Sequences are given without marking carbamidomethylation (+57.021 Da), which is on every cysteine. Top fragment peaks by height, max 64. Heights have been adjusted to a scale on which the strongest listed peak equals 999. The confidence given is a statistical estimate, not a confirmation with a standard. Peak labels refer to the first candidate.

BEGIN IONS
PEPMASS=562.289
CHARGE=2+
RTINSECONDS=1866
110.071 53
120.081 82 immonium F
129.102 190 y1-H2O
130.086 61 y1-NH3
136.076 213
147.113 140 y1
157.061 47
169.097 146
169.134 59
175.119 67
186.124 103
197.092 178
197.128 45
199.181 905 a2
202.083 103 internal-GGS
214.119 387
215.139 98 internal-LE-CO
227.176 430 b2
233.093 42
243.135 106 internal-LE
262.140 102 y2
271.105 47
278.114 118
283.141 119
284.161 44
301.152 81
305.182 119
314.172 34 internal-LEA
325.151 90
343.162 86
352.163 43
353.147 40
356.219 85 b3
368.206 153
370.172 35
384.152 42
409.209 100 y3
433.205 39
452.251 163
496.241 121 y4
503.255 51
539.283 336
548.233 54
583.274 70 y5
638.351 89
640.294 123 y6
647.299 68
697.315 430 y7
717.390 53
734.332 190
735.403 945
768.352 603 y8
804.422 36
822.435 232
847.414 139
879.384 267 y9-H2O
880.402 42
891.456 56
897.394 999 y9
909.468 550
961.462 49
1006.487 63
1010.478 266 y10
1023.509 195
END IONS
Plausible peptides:
* ILEAGGSSFDK [0.99]
Modifications: none
Theoretical neutral mass: 1122.5557 Da
Intensity explained: 48%
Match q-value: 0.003
Peptide ends: one end was not made by the enzyme

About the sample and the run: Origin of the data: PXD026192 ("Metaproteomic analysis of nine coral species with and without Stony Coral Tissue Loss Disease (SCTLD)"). Protease for the digest: trypsin. Spectra were acquired on Orbitrap Fusion Lumos.